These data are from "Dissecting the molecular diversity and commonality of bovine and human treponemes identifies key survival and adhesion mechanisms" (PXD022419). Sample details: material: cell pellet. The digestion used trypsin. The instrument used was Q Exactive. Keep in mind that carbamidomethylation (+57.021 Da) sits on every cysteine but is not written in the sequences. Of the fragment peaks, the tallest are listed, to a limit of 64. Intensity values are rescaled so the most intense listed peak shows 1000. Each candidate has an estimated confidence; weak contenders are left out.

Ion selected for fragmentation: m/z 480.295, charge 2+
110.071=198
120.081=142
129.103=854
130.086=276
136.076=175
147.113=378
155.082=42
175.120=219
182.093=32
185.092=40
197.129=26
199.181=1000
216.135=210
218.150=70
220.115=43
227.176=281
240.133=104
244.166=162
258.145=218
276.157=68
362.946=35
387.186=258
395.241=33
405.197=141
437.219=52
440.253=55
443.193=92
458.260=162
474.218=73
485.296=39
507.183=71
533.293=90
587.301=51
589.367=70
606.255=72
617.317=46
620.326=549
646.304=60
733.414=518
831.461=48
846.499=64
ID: LLISKEEK
Estimated confidence: 0.75
Runners-up: LLLSKEEK (0.25)
Precursor neutral mass: 958.575 Da
Marked peaks (first sequence):
147.113 → y1
276.157 → y2
405.197 → y3
533.293 → y4
620.326 → y5
733.414 → y6
846.499 → y7
227.176 → b2
129.103 → y1-H2O
130.086 → y1-NH3
258.145 → y2-H2O
387.186 → y3-H2O
199.181 → a2
216.135 → internal SK
458.260 → internal ISKE
474.218 → internal SKEE